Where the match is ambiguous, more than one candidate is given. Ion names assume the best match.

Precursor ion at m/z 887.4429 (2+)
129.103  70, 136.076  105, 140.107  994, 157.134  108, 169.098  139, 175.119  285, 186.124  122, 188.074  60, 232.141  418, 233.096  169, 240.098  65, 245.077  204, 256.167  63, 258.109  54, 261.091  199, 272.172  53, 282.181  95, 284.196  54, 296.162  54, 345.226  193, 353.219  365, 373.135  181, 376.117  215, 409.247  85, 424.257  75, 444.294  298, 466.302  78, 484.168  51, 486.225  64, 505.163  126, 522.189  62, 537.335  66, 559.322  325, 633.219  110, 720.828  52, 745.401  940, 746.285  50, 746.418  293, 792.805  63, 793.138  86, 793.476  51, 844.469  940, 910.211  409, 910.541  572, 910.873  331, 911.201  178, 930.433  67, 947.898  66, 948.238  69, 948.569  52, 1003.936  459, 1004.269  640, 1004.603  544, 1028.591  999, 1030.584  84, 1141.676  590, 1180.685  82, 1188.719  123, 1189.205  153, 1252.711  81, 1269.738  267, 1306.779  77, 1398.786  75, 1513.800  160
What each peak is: 175.119 = y_1+ +R, 232.141 = y_2+ +G, 345.226 = y_3+ +I, 444.294 = y_4+ +V, 559.322 = y_5+ +D, 745.401 = y_6+ +W, 844.469 = y_7+ +V, 1028.591 = y_8+ +K[Propionyl], 1141.676 = y_9+ +L, 1269.738 = y_10+ +Q, 1398.786 = y_11+ +E, 1513.800 = y_12+ +D, 261.091 = b_2+ +ME, 376.117 = b_3+ +D, 505.163 = b_4+ +E, 633.219 = b_5+ +Q, 930.433 = b_7+ +LK[Propionyl], 1252.711 = y_10-NH3+, 233.096 = a_2+, 240.098 = int. EQ-H2O, 245.077 = int. ED, 258.109 = int. EQ, 284.196 = int. K[Propionyl]V, 373.135 = int. DEQ
Putative peptide: MEDEQLK[Propionyl]VWDVIGR (strong, 90%)
Elemental formula: C78H124N20O25S | Monoisotopic mass: 1772.8767 Da | Precursor error: -3.1 ppm | Bonds covered: 12 of 13 | Protein: Copper chaperone for superoxide dismutase (CCS, O14618) | Taxon: Homo sapiens | Precursor neutral mass: 1772.871 Da | Order not fixed by the main ion series: M1-E2

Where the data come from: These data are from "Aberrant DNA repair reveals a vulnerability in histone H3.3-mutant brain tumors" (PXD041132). The sample was obtained from Homo sapiens. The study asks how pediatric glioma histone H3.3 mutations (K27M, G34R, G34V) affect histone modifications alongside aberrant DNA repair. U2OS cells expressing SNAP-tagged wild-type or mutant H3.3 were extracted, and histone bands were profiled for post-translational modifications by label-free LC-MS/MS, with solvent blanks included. The sample: strain: U2OS; material: cells (histone gel bands from total extract). The proteins underwent trypsin digestion. Spectra from Q Exactive HF, fragmentation method HCD.